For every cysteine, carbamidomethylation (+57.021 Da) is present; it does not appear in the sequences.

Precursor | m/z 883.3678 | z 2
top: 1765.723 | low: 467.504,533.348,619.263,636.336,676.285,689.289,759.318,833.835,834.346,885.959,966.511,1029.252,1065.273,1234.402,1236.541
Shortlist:
  VAEDDDDDEDDVGTKK (high)
Modifications: none
Molecular formula: C69H108N18O36
Intensity explained: 86%
Backbone bonds with an ion: 4 of 15
Measured neutral mass: 1764.721 Da
Residues the ladder does not order: A2-D4, D6-D11, V12-K16
Fragment ions:
* 676.285 = y_12++
* 833.835 = y_15++
* 1234.402 = b_11
* 1236.541 = y_11
* 1765.723 = precursor

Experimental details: Sample conditions: organism: Oncorhynchus mykiss. The protease here was trypsin. Measurements were performed with timsTOF Pro as the instrument.